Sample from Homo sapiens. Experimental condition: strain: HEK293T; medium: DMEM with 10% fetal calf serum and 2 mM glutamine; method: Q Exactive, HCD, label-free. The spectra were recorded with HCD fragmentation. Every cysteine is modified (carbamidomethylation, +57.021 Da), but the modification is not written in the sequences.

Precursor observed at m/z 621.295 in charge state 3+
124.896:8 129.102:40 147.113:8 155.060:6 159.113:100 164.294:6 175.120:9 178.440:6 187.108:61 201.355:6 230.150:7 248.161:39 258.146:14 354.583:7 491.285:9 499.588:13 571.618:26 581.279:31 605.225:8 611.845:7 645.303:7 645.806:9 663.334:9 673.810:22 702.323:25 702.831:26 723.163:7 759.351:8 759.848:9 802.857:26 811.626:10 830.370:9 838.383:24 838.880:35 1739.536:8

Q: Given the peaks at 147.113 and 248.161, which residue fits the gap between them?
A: For a gap of 101.048, the match is threonine (T), with residue mass 101.048.

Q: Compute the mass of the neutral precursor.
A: Result 1860.863 Da; calc: (m/z − 1.00728) × 3.

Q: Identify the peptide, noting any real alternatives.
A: SVASNGGGAGGAGGGAAGDKDTK
Chance of being right: 99%
Close rivals: nothing close

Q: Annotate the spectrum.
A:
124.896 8 n/a
129.102 40 y1-H2O
147.113 8 y1
155.060 6 n/a
159.113 100 a2
164.294 6 n/a
175.120 9 n/a
178.440 6 n/a
187.108 61 b2
201.355 6 n/a
230.150 7 a3
248.161 39 y2
258.146 14 b3
354.583 7 n/a
491.285 9 y4
499.588 13 n/a
571.618 26 n/a
581.279 31 y14 2+
605.225 8 n/a
611.845 7 n/a
645.303 7 y16 2+
645.806 9 y16 2+ M+1
663.334 9 y6
673.810 22 y17 2+
702.323 25 y18 2+
702.831 26 n/a
723.163 7 n/a
759.351 8 y19 2+
759.848 9 y19 2+ M+1
802.857 26 y20 2+
811.626 10 n/a
830.370 9 n/a
838.383 24 y21 2+
838.880 35 y21 2+ M+1
1739.536 8 n/a

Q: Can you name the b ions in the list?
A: b2 and b3.

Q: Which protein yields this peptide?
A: Zinc finger protein 503 (ZNF503, Q96F45), residues 136 to 158.